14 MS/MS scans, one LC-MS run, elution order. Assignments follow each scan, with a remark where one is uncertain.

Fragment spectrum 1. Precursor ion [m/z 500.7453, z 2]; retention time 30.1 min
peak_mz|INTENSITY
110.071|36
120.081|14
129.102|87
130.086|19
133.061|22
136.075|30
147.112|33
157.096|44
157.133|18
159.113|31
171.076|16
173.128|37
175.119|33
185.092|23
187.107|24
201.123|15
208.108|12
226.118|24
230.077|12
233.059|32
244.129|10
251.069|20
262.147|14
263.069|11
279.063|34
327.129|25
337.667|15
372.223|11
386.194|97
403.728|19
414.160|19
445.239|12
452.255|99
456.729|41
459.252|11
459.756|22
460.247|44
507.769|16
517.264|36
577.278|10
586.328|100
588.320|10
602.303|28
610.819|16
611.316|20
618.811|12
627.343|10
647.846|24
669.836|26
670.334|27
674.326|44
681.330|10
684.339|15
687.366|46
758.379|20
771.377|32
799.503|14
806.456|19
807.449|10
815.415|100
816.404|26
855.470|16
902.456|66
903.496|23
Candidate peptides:
  SPGGDPGLGSR as its M+1 isotope: 0.99
Peak identities: {"586.33": "y6", "157.10": "a2", "456.73": "y10++", "175.12": "y1", "327.13": "PGGD internal", "185.09": "b2", "758.38": "y8", "414.16": "b5", "684.34": "y7-NH3", "262.15": "y2", "230.08": "GGD internal"}

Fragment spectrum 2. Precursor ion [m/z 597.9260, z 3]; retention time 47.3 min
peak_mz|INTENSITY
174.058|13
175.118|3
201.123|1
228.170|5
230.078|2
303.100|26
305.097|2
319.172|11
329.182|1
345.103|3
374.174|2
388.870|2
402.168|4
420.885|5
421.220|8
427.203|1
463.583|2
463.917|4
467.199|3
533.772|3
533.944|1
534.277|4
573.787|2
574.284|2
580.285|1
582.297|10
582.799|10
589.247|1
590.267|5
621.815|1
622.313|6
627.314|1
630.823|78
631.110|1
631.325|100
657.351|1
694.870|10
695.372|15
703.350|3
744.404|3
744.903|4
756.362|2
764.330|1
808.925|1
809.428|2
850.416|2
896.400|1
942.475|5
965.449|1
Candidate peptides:
  HSNQPAEMDSMSLSEK as its M+1 isotope: 0.55
  none of these: 0.45
Peak identities: {"467.20": "b4", "896.40": "y8", "764.33": "b7"}

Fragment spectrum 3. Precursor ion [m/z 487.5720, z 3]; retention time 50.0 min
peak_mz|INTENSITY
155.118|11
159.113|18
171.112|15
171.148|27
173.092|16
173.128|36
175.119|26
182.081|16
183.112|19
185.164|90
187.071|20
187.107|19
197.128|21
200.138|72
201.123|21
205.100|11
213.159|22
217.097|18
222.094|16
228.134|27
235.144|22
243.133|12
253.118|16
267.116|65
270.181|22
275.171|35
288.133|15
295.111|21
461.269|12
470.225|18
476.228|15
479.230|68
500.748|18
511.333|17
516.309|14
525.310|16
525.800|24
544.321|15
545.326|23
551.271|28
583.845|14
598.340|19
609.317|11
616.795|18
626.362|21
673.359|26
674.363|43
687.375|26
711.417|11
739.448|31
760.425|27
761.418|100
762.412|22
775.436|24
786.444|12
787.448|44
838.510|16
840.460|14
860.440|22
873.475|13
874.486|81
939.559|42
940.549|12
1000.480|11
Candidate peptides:
  NLMTC[Carbamidomethyl]EIHNTVK as its M+1 isotope: 0.90
Peak identities: {"200.14": "a2", "551.27": "y9++", "228.13": "b2", "598.34": "y5", "616.80": "y10++", "500.75": "y8++", "840.46": "y7", "461.27": "y4", "711.42": "y6", "1000.48": "y8"}

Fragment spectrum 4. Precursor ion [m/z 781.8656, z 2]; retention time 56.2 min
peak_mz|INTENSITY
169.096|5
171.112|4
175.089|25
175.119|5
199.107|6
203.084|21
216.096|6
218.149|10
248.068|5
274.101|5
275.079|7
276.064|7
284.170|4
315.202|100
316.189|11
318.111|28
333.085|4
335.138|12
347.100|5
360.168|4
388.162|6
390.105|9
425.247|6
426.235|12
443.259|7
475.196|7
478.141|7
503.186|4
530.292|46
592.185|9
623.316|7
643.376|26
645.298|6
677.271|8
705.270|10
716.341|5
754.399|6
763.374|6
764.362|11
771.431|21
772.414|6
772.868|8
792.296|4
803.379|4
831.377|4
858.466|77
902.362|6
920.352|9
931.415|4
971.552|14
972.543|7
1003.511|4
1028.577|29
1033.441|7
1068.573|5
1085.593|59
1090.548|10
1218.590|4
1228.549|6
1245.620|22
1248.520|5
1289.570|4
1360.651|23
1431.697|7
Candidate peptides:
  MADC[Carbamidomethyl]GGLSQISQPAK: 0.75
  none of these: 0.25
Peak identities: {"315.20": "y3", "858.47": "y8", "1085.59": "y11", "530.29": "y5", "1028.58": "y10", "318.11": "b3", "643.38": "y6", "175.09": "a2", "1360.65": "y13", "1245.62": "y12", "203.08": "b2", "771.43": "y7", "971.55": "y9", "426.24": "y4-NH3", "218.15": "y2", "705.27": "b7", "592.19": "b6", "920.35": "b9", "390.11": "DC[Carbamidomethyl]GG internal", "677.27": "a7", "772.87": "precursor-H2O++", "1431.70": "y14", "443.26": "y4", "1033.44": "b10", "478.14": "b4", "276.06": "DC[Carbamidomethyl] internal", "275.08": "C[Carbamidomethyl]GG internal", "623.32": "y12++", "425.25": "y4-H2O", "754.40": "y7-NH3", "216.10": "SQ internal", "388.16": "C[Carbamidomethyl]GGL internal", "347.10": "ADC[Carbamidomethyl] internal", "169.10": "PA internal", "716.34": "y14++", "1068.57": "y11-NH3", "1248.52": "b12", "248.07": "DC[Carbamidomethyl]-CO internal", "171.11": "GL internal", "333.09": "DC[Carbamidomethyl]G internal", "792.30": "b8"}

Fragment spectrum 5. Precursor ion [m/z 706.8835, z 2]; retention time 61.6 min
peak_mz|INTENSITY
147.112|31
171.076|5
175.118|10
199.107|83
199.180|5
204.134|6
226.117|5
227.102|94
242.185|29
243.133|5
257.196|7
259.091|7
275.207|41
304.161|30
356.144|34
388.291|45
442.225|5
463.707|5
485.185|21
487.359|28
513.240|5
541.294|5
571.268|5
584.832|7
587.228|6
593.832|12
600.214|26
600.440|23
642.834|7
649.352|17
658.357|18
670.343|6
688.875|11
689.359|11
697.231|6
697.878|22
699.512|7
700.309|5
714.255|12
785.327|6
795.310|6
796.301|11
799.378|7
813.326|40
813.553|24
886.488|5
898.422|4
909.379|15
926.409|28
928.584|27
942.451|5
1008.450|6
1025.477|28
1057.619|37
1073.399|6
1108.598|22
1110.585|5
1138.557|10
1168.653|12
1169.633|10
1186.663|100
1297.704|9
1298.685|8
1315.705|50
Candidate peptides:
  PEEEDNVLVLKK: 0.99
Peak identities: {"1186.66": "y10", "227.10": "b2", "199.11": "a2", "1315.71": "y11", "388.29": "y3", "275.21": "y2", "813.33": "b7", "1057.62": "y9", "356.14": "b3", "147.11": "y1", "242.19": "LK internal", "926.41": "b8", "487.36": "y4", "1025.48": "b9", "928.58": "y8", "600.21": "b5", "813.55": "y7", "600.44": "y5", "697.88": "precursor-H2O++", "485.19": "b4", "658.36": "y11++", "649.35": "y11-H2O++", "909.38": "b8-NH3", "1168.65": "y10-H2O", "714.26": "b6", "593.83": "y10++", "796.30": "b7-NH3", "1169.63": "y10-NH3", "1138.56": "b10", "1297.70": "y11-H2O", "1298.69": "y11-NH3", "257.20": "y2-H2O", "699.51": "y6", "584.83": "y10-H2O++", "259.09": "EE internal", "697.23": "b6-NH3", "785.33": "a7", "1008.45": "b9-NH3", "795.31": "b7-H2O", "442.23": "DNVL internal"}

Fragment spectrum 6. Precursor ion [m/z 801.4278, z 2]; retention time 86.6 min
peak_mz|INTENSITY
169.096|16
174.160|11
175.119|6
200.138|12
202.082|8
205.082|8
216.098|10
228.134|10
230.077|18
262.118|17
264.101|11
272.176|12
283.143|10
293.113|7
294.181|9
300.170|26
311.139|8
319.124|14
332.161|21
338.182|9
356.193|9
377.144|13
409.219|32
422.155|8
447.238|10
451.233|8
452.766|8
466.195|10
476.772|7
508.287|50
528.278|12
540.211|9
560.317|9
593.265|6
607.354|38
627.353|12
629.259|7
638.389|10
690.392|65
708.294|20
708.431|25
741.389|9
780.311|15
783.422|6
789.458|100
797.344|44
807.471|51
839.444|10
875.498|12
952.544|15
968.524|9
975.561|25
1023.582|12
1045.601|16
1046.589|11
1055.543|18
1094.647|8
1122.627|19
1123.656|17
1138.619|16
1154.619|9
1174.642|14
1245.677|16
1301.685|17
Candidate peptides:
  IWFVSNIDGTHIAK as its M+1 isotope: 0.70
  none of these: 0.30
Peak identities: {"300.17": "b2", "1055.54": "y10", "1301.69": "y12", "528.28": "y10++", "200.14": "y2-H2O", "272.18": "a2", "447.24": "b3", "741.39": "y7", "1154.62": "y11", "968.52": "y9"}

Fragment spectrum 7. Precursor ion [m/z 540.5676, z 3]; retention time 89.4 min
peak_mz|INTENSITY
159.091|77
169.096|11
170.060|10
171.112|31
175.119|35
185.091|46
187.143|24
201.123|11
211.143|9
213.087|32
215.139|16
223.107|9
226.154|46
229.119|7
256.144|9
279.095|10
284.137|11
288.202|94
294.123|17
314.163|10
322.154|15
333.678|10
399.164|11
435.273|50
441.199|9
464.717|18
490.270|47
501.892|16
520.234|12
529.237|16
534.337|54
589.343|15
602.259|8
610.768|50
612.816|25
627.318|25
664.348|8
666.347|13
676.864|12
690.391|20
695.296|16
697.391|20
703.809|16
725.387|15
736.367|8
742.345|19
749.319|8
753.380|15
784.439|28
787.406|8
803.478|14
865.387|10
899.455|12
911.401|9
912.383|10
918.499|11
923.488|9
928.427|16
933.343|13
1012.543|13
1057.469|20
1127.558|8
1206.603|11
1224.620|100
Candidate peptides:
  DPWYEWDHSDLR as its M+1 isotope: 0.99
Peak identities: {"288.20": "y2", "159.09": "imm. W", "610.77": "y9++", "185.09": "a2", "175.12": "y1", "213.09": "b2", "627.32": "y5", "1057.47": "y8", "742.35": "y6", "464.72": "y7++", "529.24": "y8++", "703.81": "y10++", "928.43": "y7", "695.30": "y10-NH3++", "501.89": "y11+++", "520.23": "y8-H2O++", "284.14": "PW internal", "201.12": "DL-CO internal", "399.16": "b3", "314.16": "y5++", "911.40": "y7-NH3", "256.14": "PW-CO internal", "602.26": "y9-NH3++", "229.12": "DL internal"}

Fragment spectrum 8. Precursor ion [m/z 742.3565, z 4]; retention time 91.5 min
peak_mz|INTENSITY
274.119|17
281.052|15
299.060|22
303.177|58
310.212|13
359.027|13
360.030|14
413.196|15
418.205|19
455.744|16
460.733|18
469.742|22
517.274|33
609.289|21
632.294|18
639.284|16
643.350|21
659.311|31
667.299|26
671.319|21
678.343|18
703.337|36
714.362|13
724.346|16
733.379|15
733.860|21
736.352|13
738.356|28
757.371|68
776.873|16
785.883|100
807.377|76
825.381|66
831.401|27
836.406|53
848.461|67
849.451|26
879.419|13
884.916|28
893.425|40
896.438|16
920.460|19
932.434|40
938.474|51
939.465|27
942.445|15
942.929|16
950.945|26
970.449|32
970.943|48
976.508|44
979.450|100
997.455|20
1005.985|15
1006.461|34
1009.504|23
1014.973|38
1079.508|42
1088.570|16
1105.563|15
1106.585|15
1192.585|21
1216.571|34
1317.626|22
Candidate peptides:
  APHN[Deamidated]GFLSLAGDNTGPVTHFTQADVDAGR: 0.90
Peak identities: {"785.88": "y15++", "979.45": "y19++", "807.38": "b8-H2O", "757.37": "y14++", "825.38": "b8", "303.18": "y3", "836.41": "y16++", "938.47": "b9", "970.94": "y19-NH3++", "1079.51": "y10", "893.43": "y17++", "932.43": "y9", "1014.97": "y20++", "703.34": "y7", "1216.57": "y11", "1006.46": "y20-NH3++", "517.27": "y5", "970.45": "y19-H2O++", "659.31": "y12++", "738.36": "b7", "884.92": "y17-NH3++", "831.40": "y8", "950.95": "y18++", "1009.50": "b10", "1317.63": "y12", "469.74": "b9++", "418.21": "y4", "920.46": "b9-H2O", "460.73": "b9-H2O++", "632.29": "y6", "776.87": "y15-H2O++", "413.20": "b8++"}

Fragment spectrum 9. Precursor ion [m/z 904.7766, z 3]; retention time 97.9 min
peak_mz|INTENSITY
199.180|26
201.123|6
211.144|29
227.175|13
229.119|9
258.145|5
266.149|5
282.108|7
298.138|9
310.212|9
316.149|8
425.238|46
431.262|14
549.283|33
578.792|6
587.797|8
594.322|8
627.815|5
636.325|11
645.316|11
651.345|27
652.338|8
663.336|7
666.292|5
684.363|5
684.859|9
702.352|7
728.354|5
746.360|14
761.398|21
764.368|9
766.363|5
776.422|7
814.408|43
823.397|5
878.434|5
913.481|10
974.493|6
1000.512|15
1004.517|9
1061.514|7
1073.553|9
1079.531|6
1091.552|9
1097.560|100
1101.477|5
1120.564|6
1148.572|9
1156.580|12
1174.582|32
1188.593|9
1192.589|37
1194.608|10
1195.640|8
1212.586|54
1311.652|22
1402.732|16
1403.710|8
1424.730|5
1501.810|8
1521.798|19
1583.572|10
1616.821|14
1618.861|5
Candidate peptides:
  VAMKHPSAVTACNLDLENLITDSNR: 0.60
  MIDMLAANSETPLIFWLDMVVM[Oxidation]R: 0.05
  none of these: 0.35
The fragments do not clearly separate these candidates.
Peak identities for the leading candidate: {"1212.59": "b23++", "549.28": "b5-H2O", "1174.58": "y10", "1402.73": "y12", "1156.58": "y10-H2O", "636.33": "y11-H2O++", "645.32": "y11++", "1004.52": "b19++", "587.80": "y10++", "1061.51": "y9", "578.79": "y10-H2O++"}

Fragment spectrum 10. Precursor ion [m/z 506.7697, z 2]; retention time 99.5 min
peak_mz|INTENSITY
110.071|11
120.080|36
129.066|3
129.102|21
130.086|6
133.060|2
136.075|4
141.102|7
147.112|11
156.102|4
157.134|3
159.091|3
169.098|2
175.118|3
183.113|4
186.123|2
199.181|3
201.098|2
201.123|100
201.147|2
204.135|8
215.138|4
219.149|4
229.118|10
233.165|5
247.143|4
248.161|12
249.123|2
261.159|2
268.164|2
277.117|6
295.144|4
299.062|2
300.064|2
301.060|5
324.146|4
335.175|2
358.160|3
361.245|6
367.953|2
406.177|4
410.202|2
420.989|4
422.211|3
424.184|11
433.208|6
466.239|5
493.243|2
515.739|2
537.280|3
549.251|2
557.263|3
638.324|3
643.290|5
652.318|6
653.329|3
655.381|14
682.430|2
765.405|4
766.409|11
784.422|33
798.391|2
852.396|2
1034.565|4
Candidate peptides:
  DIEFFITK: 0.95
Peak identities: {"201.12": "a2", "120.08": "imm. F", "784.42": "y6", "129.10": "y1-H2O", "655.38": "y5", "248.16": "y2", "766.41": "y6-H2O", "147.11": "y1", "424.18": "EFF internal", "229.12": "b2", "361.25": "y3", "277.12": "EF internal", "130.09": "y1-NH3", "233.17": "FI-CO internal", "215.14": "IT internal", "406.18": "EFF-H2O internal", "295.14": "FF internal", "358.16": "b3", "249.12": "EF-CO internal", "261.16": "FI internal"}

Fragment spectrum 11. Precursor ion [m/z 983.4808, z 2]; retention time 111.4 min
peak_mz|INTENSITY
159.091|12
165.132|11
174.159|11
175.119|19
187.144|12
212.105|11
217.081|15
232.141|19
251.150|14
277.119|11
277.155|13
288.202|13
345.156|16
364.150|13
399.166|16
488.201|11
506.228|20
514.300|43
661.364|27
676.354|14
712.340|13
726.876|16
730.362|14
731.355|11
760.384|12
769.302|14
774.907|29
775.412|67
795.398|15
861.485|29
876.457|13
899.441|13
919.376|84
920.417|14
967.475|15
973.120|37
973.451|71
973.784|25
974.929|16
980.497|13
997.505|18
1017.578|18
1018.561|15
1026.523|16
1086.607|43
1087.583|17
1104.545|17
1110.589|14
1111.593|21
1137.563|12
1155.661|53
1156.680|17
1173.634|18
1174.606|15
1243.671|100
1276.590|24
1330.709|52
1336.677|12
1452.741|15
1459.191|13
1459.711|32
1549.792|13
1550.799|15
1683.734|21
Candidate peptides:
  AASEFESPEGVSLFPELR as its M+1 isotope: 0.99
Peak identities: {"1243.67": "y11", "1330.71": "y12", "514.30": "y4", "861.49": "y7", "661.36": "y5", "506.23": "b5", "175.12": "y1", "1017.58": "y9", "795.40": "y14-NH3++", "730.36": "y13++", "364.15": "SEF internal", "288.20": "y2", "212.11": "b3-H2O"}

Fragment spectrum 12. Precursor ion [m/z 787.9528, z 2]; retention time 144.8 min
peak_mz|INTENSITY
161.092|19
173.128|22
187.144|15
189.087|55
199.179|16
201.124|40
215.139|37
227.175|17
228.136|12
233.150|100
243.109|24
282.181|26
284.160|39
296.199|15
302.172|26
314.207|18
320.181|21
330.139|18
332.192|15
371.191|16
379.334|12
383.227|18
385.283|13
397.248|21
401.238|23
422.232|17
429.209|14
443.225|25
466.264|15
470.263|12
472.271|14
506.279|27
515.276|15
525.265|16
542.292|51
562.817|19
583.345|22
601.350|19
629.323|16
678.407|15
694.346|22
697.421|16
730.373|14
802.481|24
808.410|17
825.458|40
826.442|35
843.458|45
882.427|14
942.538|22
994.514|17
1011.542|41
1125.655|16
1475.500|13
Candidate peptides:
  LSNQVSTIVSLLSTL: 0.99
Peak identities: {"233.15": "y2", "189.09": "ST internal", "542.29": "b5", "843.46": "b8", "1011.54": "b10-H2O", "201.12": "b2", "215.14": "y2-H2O", "302.17": "y3-H2O", "443.23": "b4", "243.11": "NQ internal", "401.24": "VSTI internal", "173.13": "a2", "320.18": "y3", "161.09": "ST-CO internal", "330.14": "SNQ internal", "314.21": "TIV internal", "227.18": "LL internal", "199.18": "LL-CO internal", "629.32": "b6", "525.27": "b5-NH3", "296.20": "TIV-H2O internal", "730.37": "b7", "429.21": "SNQV internal", "228.14": "QV internal"}

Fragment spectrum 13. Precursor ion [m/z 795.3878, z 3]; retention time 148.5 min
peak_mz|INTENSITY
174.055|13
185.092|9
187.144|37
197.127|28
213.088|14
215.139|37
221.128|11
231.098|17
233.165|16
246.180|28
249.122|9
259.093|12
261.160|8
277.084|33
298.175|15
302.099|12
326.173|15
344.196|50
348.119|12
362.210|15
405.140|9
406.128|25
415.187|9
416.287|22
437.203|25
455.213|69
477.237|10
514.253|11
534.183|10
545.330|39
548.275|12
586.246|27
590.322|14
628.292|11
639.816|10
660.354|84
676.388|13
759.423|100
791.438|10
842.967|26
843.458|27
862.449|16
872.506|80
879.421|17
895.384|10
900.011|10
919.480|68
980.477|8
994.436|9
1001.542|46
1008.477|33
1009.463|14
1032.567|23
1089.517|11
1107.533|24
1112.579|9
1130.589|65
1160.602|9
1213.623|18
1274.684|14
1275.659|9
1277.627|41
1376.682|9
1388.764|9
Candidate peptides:
  ITFLDAW[Dioxidation]EVM[Oxidation]EELVDEGLVK: 0.85
  none of these: 0.15
Peak identities: {"759.42": "y7", "660.35": "y6", "872.51": "y8", "1130.59": "y10", "344.20": "b3-H2O", "1001.54": "y9", "1277.63": "y11", "545.33": "y5", "187.14": "a2", "215.14": "b2", "277.08": "M[Oxidation]E internal", "1008.48": "b8", "246.18": "y2", "197.13": "b2-H2O", "406.13": "M[Oxidation]EE internal", "1107.53": "b9", "416.29": "y4", "1213.62": "y11-CH4SO", "231.10": "EE-CO internal", "879.42": "b7", "233.17": "FL-CO internal", "362.21": "b3", "590.32": "b5", "302.10": "DEG internal", "259.09": "EE internal", "348.12": "W[Dioxidation]E internal", "221.13": "TF-CO internal", "1089.52": "b9-H2O", "477.24": "TFLD internal", "534.18": "DAW[Dioxidation]E internal", "1112.58": "y10-H2O", "1376.68": "y12", "249.12": "TF internal", "405.14": "DAW[Dioxidation] internal", "261.16": "FL internal", "980.48": "a8"}

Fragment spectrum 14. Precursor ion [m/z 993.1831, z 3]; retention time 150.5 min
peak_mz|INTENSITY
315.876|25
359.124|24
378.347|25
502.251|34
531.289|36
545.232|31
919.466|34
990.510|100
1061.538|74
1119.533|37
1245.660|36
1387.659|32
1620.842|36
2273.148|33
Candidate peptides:
  SATEIIGSFLDSTSPLLAIAACTALGEIGR: 0.60
  none of these: 0.40
Peak identities: {"990.51": "y10", "1061.54": "y11", "531.29": "y5", "1245.66": "y13", "919.47": "y9", "502.25": "b5"}

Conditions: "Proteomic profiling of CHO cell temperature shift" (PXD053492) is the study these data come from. organism=Cricetulus griseus. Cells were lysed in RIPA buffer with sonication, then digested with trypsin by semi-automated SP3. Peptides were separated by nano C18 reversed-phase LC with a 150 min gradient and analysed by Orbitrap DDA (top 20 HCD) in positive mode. The sample: strain: CHO-K1 (monoclonal antibody producing); material: cells; medium: SFM-II; treatment: temperature shift to 31 °C. Digestion: trypsin. Peptides were fragmented with HCD and the spectra were recorded on Orbitrap Eclipse.